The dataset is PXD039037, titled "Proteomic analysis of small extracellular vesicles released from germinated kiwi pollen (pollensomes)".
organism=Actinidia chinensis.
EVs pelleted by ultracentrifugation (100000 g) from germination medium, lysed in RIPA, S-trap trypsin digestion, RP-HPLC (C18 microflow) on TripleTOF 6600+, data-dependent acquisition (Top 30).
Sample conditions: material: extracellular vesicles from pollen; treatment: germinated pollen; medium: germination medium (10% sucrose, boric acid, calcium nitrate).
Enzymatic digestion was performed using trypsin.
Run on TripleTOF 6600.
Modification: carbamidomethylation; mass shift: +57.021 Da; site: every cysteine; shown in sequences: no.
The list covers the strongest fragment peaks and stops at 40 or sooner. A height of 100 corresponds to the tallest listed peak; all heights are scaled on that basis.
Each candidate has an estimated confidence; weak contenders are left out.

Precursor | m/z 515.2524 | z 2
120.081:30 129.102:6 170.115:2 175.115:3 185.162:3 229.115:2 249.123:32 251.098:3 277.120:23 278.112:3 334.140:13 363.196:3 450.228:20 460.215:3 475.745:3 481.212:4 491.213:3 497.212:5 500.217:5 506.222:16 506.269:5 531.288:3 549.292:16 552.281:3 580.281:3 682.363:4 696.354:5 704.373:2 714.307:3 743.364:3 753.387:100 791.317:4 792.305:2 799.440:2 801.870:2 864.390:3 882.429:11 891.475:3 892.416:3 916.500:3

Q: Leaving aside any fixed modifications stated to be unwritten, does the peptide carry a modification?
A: No modifications to list.

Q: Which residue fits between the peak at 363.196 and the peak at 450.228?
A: Gap: 87.032 | Match: serine (S) | Residue mass: 87.032

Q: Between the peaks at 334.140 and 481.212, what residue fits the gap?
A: The observed gap, 147.072, agrees with the residue mass of phenylalanine (F), 147.068.

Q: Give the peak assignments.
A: y7 753.387 | a2 249.123 | F immonium 120.081 | b2 277.120 | y4 450.228 | y5 549.292 | b3 334.140 | y8 882.429 | y6 696.354 | b4 481.212 | a5 552.281 | y3 363.196 | y5-H2O 531.288 | b5 580.281

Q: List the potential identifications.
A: FEGFVSSTR
Probability correct: 0.99